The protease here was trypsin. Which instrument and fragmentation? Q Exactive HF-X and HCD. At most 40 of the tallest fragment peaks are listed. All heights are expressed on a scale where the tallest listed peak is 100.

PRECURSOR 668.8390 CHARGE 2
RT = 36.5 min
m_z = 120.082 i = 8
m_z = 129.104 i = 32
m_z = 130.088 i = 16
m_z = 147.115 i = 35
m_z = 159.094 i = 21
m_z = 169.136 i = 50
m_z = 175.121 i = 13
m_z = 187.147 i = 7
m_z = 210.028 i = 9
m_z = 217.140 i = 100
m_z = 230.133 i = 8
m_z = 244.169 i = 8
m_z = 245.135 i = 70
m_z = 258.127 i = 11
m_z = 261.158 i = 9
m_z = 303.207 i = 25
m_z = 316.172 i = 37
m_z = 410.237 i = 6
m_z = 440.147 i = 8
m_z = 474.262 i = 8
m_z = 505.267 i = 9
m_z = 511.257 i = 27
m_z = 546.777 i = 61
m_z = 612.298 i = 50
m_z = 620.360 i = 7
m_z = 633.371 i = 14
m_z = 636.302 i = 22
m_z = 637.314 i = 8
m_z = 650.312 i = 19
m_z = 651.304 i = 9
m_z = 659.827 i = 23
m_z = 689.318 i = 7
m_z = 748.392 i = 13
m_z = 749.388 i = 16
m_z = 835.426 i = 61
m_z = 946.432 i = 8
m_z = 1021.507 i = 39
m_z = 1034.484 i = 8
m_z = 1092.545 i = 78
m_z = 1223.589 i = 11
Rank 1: IMAWSDKSDGVK
ID confidence: 99%
Also possible: none
PTMs: none | Elemental formula: C58H93N15O19S | Theoretical neutral mass: 1335.6493 Da | Matched intensity: 73% | Neutral mass: 1335.663 Da | Residues the ladder does not order: D6-K7, S8-D9, G10-V11
Fragment ions: 147.115 (y(1) +K); 303.207 (y(3) +GV); 505.267 (y(5) +SD); 748.392 (y(7) +DK); 835.426 (y(8) +S); 1021.507 (y(9) +W); 511.257 (y(9)++); 1092.545 (y(10) +A); 546.777 (y(10)++); 1223.589 (y(11) +M); 612.298 (y(11)++); 245.135 (b(2) +IM); 316.172 (b(3) +A); 129.104 (y(1)-H2O); 130.088 (y(1)-NH3); 217.140 (a(2)); 230.133 (int. AW-CO); 258.127 (int. AW); 159.094 (immonium W)